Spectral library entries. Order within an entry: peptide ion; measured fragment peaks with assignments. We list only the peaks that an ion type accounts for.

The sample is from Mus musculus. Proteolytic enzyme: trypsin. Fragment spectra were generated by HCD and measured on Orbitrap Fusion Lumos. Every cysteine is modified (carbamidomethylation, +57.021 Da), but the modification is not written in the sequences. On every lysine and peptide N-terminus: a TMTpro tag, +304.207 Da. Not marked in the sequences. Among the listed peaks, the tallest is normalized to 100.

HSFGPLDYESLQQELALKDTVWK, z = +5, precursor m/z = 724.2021
101.071	14	Q immonium
110.071	9	H immonium
120.081	12	F immonium
136.076	14	Y immonium
159.092	11	W immonium
173.129	9	int SL-CO
201.123	9	int SL
240.098	16	int QE-H2O
257.125	13	int QQ
258.109	16	int QE
305.215	31	intact tag
310.691	14	y(2)-NH3++
367.202	23	b(4)++
415.728	9	b(5)++
442.274	22	b(1)
451.320	80	y(1)
472.269	29	b(6)++
520.778	8	b(7)-H2O++
529.307	9	b(2)
529.783	96	b(7)++
546.398	8	int LK
548.338	13	int KD
611.315	29	b(8)++
617.432	8	int ALK
637.399	94	y(2)
661.420	12	int LKD
675.837	65	b(9)++
692.926	18	y(6)++
710.347	100	b(10)-H2O++
719.354	41	b(10)++
732.457	12	int ALKD
733.393	27	b(4)
736.471	17	y(3)
749.470	15	y(7)++
766.890	30	b(11)-H2O++
775.896	11	b(11)++
784.990	15	y(8)++
837.513	10	y(4)
839.922	26	b(12)++
841.529	13	y(9)++
943.528	7	b(6)
952.551	16	y(5)
968.474	17	b(14)++
1058.560	17	b(7)
Certainty: 99%

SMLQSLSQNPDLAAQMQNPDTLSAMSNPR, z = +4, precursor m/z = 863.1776
101.071	20	Q immonium
104.052	9	M immonium
175.119	11	y(1)
198.088	17	int QS-H2O
200.102	10	int AQ
201.123	10	int SL
212.102	7	int NP
213.087	42	int PD
216.098	9	int QS
243.109	15	int QN
255.146	16	y(2)-NH3
260.106	10	int QM
272.172	32	y(2)
296.124	12	int PDT-H2O
314.134	13	int PDT
326.171	21	int PDL
327.130	8	int NPD
330.140	9	int SQN
374.149	8	int MQN
386.214	10	y(3)
392.246	19	b(1)
397.208	15	int PDLA
468.245	8	int PDLAA
473.246	20	y(4)
523.288	52	b(2)
596.307	16	int PDLAAQ
604.288	28	y(5)
636.372	66	b(3)
675.326	31	y(6)
762.357	88	y(7)
764.431	61	b(4)
833.452	47	b(5)-H2O
851.464	50	b(5)
875.443	23	y(8)
946.537	18	b(6)-H2O
964.547	31	b(6)
976.489	36	y(9)
1051.579	18	b(7)
1091.518	10	y(10)
1170.562	8	y(11)-H2O
1171.564	9	y(11)-H2O isotope
1179.635	11	b(8)
1188.569	100	y(11)
1293.678	18	b(9)
1302.615	23	y(12)
1430.667	9	y(13)
Certainty: 99%